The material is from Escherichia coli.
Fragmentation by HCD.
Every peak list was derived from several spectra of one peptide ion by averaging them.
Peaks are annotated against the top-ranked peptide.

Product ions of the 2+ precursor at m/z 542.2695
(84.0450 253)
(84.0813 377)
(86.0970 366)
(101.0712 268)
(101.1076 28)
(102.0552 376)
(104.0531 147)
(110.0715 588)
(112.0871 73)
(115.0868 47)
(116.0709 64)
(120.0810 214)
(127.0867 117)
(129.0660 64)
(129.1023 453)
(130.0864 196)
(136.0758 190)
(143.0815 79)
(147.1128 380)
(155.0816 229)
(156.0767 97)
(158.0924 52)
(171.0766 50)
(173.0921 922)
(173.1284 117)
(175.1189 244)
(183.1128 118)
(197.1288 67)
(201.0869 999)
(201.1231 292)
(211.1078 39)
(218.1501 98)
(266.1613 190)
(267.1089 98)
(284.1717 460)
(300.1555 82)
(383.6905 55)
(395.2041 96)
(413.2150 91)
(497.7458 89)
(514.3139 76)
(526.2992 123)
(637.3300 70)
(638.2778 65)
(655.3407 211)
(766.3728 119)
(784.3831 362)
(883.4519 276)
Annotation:
immonium E-H2O	84.0450
immonium K-NH3	84.0813
immonium L/I	86.0970
immonium K	101.1076
immonium E	102.0552
immonium H	110.0715
y1-H2O	129.1023
y1-NH3	130.0864
y1	147.1128
a2	173.0921
b2	201.0869
y2-H2O	266.1613
EH internal	267.1089
y2	284.1717
b3	300.1555
y6-H2O^2	383.6905
y3-H2O	395.2041
y3	413.2150
y8-H2O^2	497.7458
y4	526.2992
y5-H2O	637.3300
y5	655.3407
y6-H2O	766.3728
y6	784.3831
y7	883.4519
Interpretation: AEVEELEHK (99%)
Modified residues: none
Chemical formula: C46H74N12O18
Calculated mass: 1082.5244 Da
Protein's organism: Escherichia coli
Residues whose order the peaks leave open: A1-E2